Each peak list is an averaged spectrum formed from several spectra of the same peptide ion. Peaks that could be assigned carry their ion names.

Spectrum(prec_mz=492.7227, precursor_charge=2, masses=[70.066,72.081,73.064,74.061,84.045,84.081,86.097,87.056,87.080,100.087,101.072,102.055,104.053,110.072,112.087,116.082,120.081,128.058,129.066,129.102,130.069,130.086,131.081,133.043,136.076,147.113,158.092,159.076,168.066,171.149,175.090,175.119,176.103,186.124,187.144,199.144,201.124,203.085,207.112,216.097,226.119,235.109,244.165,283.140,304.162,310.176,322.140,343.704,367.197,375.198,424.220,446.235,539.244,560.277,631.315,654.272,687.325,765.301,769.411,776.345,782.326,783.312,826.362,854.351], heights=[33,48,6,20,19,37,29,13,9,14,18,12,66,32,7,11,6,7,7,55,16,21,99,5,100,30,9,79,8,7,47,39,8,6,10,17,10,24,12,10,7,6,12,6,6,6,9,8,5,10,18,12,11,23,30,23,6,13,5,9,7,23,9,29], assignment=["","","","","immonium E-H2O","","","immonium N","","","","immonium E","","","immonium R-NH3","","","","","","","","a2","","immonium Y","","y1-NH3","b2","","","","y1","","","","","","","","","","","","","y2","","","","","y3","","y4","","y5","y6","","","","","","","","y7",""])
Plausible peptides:
- SAY[Dioxidation]ANAAER (confidence 99%)
Formula: C39H61N13O17; Theoretical neutral mass: 983.4308 Da; Share of listed intensity explained: 36%; Bonds covered: 7 of 8; From protein: Serine/threonine kinase YeaG (yeaG, P0ACY3); Location: 33-41; Order not shown by the fragments: S1-A2

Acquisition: The sample material stems from Escherichia coli. The fragmentation method was HCD.